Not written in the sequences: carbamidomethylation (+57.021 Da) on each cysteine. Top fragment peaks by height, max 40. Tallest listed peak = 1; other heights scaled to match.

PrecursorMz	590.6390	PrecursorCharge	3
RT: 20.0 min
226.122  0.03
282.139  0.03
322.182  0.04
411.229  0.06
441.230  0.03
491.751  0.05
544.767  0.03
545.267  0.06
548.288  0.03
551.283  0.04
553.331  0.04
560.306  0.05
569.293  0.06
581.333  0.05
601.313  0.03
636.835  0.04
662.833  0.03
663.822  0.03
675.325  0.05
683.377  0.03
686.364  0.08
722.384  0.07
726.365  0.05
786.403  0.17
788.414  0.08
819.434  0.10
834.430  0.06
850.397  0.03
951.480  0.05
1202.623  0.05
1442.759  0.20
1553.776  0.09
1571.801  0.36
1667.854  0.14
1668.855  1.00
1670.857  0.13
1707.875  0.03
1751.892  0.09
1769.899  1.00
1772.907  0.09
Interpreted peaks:
560.306	y5
675.325	y6
788.414	y7
951.480	y8
544.767	y9^2
601.313	y10^2
636.835	y11^2
686.364	y12^2
1442.759	y13
1571.801	y14
786.403	y14^2
1668.855	y15
569.293	b6
819.434	b8
491.751	b9^2
548.288	b10^2
662.833	b12^2
1553.776	y14-18
551.283	b6-18
1769.899	prec
First choice: TPEAVALHYIDNLDAK - 0.99
Modified residues: none
Explained intensity: 75%
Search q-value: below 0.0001
Protein: Metal dependent phosphohydrolase (Amuc_0847, B2UQE5)
Protein positions: 291-306
Protein's organism: Akkermansia muciniphila
Measured neutral mass: 1768.895 Da
Order not shown by the fragments: L13-K16

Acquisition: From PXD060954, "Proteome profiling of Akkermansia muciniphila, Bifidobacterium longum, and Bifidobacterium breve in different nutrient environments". Sample source (organism): Akkermansia muciniphila ATCC BAA-835. Experimental condition: strain: ATCC BAA-835; treatment: monoculture; medium: BHI base medium; material: cell pellet; time: 24 h. Proteins were cut into peptides with trypsin. Data were collected on timsTOF Pro.